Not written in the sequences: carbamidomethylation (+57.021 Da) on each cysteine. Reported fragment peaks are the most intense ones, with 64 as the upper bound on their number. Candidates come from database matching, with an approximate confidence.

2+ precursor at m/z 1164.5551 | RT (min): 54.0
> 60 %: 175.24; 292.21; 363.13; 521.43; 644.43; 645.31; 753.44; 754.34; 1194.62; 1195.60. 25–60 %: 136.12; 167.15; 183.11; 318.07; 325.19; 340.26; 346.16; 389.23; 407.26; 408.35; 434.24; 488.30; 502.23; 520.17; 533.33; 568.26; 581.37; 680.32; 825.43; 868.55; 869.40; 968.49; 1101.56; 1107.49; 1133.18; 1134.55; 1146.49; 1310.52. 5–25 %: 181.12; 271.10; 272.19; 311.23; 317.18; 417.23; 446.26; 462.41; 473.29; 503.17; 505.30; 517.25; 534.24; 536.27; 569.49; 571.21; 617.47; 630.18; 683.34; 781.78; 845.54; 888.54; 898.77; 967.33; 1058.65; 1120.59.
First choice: YQAAVM[+15.9949]PLEDGAVVDANGHAQR [99%]
PTMs: oxidation on M6 | Theoretical neutral mass: 2327.0964 Da | Backbone bonds with an ion: 10 of 21 | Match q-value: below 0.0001 | Protein: Uncharacterized protein (SPN3US_0022, G5DEB5) | Observed mass: 2327.096 Da
Marked peaks:
* 292.21 = b_2
* 753.44 = y_7
* 363.13 = b_3
* 175.24 = y_1
* 1194.62 = y_12
* 568.26 = y_5
* 434.24 = b_4
* 680.32 = b_6
* 533.33 = b_5
* 1134.55 = b_10
* 868.55 = y_8
* 346.16 = b_3-17
* 1120.59 = y_11-17
* 417.23 = b_4-17
* 505.30 = a_5

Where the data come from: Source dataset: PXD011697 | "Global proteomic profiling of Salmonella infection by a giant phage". Sample organism: Salmonella phage SPN3US. Peptides were produced with trypsin as the protease. MS/MS acquired on Orbitrap Fusion Lumos. Fragment tolerance: 0.5 m/z.